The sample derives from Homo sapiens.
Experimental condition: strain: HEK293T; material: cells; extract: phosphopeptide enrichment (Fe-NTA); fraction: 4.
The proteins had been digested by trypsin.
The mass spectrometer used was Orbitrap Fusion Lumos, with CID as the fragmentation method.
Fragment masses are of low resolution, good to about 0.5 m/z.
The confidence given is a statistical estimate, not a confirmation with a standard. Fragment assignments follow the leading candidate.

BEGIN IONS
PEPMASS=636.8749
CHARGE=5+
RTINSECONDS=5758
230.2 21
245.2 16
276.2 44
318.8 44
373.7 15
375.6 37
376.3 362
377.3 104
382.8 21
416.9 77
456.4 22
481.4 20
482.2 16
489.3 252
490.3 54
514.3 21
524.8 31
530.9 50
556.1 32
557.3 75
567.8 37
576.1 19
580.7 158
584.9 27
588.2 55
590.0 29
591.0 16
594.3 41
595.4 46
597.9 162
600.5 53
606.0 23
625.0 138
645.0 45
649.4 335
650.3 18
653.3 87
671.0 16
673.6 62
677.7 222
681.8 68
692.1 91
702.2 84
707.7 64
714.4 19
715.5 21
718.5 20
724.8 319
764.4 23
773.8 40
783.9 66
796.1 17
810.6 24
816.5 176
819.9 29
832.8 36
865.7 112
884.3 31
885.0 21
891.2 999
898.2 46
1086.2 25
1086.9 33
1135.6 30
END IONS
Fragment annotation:
ion	m/z
y1	376.3
y2	489.3
y1 M+1	377.3
b5++	416.9
y2 M+1	490.3
b7++	530.9
b8++	595.4
y3++	318.8
b12++	884.3
b16++	1135.6
b11++	819.9
y4	764.4
y4++	382.8
Likeliest peptide: [TMT6plex]-RPDYAPMES[Phospho]S[Phospho]DEEDEEFQFIK[TMT6plex]
ID confidence: very high
Modified residues: a TMT 6/10/11-plex tag on the N-terminus, phosphorylation on S9, phosphorylation on S10 and a TMT 6/10/11-plex tag on K21; Chemical formula: C127[13C]8H202N28[15N]2O52P2S; Calculated monoisotopic mass: 3179.3489 Da; Precursor mass error: -3.4 ppm; Matched intensity: 21%; Cleavages seen: 10 of 20; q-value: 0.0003; Protein match: Microfibrillar-associated protein 1 (MFAP1, P55081); Precursor neutral mass: 3179.338 Da; Residues whose order the peaks leave open: R1-A5, P6-M7, S9-D11, E13-E16